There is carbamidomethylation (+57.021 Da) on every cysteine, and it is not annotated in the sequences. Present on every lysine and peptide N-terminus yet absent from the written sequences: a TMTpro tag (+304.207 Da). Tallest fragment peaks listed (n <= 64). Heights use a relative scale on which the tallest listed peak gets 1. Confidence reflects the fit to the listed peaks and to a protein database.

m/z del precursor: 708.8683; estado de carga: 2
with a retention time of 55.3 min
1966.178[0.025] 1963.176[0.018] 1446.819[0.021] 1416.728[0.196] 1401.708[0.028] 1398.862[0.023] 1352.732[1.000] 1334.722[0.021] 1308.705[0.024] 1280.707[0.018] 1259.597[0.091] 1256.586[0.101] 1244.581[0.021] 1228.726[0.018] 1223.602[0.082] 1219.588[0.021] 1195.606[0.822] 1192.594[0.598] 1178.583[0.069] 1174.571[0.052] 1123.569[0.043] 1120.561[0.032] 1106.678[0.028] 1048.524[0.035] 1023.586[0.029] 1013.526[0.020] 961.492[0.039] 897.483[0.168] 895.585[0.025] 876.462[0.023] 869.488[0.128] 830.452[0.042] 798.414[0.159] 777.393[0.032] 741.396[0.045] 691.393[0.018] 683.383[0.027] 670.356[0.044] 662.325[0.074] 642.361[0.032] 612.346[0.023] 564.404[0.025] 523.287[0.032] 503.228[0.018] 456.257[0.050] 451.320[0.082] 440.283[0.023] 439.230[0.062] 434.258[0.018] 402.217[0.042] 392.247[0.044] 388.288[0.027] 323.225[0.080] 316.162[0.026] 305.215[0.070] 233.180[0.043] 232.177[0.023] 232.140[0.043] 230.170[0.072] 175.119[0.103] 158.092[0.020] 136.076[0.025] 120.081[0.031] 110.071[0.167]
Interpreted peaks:
F immonium: 120.081
y(1)-NH3: 158.092
y(1): 175.119
cleaved tag: 305.215
b(1): 392.247
y(4)-CH4SO: 456.257
y(4)-NH3: 503.228
b(2): 523.287
y(6)-CH4SO: 612.346
a(3): 642.361
b(3): 670.356
y(7)-CH4SO: 683.383
b(4): 741.396
b(5): 798.414
y(8)-CH4SO: 830.452
a(6): 869.488
b(6): 897.483
y(9)-CH4SO: 961.492
precursor: 1416.728
Best hit: SMFAGVPTM[+15.9949]R
Reliability: 90%
Modified residues: oxidation on M9
Formula: C55[13C]7H102N14[15N]2O17S2
Precursor error: -0.4 ppm
Intensity explained: 23%
Source protein: Surfeit locus protein 1 (Surf4, A0A8L2UMZ7)
Position in protein: 143-152
Protein's organism: Rattus norvegicus
Neutral mass: 1415.722 Da
Residues the ladder does not order: P7-M9

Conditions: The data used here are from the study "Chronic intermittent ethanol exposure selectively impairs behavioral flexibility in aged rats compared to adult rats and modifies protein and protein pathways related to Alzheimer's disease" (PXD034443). In terms of species, the sample is from Rattus norvegicus. Experimental condition: material: hippocampus; time: aged (70 weeks old at start); tmt mix: ethanol gavage and water gavage rats; fraction: 12. The proteins underwent trypsin digestion. Spectra from Q Exactive HF.